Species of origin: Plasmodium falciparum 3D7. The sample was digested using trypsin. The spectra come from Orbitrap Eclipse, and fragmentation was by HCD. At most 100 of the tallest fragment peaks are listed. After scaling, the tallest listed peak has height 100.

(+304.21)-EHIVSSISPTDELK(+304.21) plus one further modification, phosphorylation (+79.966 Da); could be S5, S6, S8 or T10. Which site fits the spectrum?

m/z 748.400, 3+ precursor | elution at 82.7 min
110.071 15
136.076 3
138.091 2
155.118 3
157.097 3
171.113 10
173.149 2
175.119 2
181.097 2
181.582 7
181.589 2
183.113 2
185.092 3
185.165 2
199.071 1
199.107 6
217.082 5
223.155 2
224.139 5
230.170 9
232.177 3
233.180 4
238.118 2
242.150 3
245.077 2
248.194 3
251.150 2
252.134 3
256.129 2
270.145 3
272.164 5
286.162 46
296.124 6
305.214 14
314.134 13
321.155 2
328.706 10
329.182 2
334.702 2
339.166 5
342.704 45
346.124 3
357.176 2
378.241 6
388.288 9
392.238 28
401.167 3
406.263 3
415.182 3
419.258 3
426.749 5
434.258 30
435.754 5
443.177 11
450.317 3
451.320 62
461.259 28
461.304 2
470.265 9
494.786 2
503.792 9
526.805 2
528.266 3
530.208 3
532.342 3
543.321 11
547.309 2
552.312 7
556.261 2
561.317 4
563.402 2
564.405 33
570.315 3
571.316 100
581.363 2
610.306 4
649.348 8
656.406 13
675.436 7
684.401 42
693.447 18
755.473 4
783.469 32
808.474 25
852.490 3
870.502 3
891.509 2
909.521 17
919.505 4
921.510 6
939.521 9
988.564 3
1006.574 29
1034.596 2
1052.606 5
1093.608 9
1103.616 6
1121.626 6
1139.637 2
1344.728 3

Ion(s) b(5)++ at 435.754 and b(5)+ at 870.502: match for S6, no match for S5. Modification at S6 explains y(7)++ at 547.309 and y(7)+ at 1093.608; modification at S8 does not. S6 fits y(5)+ at 909.521, y(6)+ at 1006.574 and y(7)+ at 1093.608; the alternative, T10, fails to. The site of modification is S6; the peptide is (+304.21)-EHIVSS(+79.97)ISPTDELK(+304.21).

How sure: 0.90
Not ruled out: (+304.21)-EHIVS(+79.97)SISPTDELK(+304.21) (confidence 0.05)
Identified fragments (first sequence):
110.071: imm H
157.097: internal SP-CO
171.113: internal PT-CO
181.097: internal PT-H2O
185.092: internal SP
199.071: internal TD-H2O
199.107: internal PT
217.082: internal TD
223.155: internal HI-CO
245.077: internal DE
251.150: internal HI
286.162: b(2)++
296.124: internal PTD-H2O
305.214: tag ion
314.134: internal PTD
342.704: b(3)++
346.124: internal TDE
392.238: b(4)++
401.167: internal SPTD
406.263: a(1)+
426.749: b(5)-H2O++
434.258: b(1)+
435.754: b(5)++
443.177: internal PTDE
451.320: y(1)+
470.265: b(6)-H3PO4++
494.786: y(6)-H2O++
503.792: y(6)++
526.805: b(7)-H3PO4++
543.321: a(2)+
547.309: y(7)++
556.261: internal PTDEL
564.405: y(2)+
571.316: b(2)+
610.306: b(8)-H2O++
656.406: a(3)+
675.436: y(3)-H2O+
684.401: b(3)+
693.447: y(3)+
755.473: a(4)+
783.469: b(4)+
808.474: y(4)+
852.490: b(5)-H2O+
870.502: b(5)+
891.509: y(5)-H2O+
909.521: y(5)+
939.521: b(6)-H3PO4+
988.564: y(6)-H2O+
1006.574: y(6)+
1052.606: b(7)-H3PO4+
1093.608: y(7)+
1139.637: b(8)-H3PO4+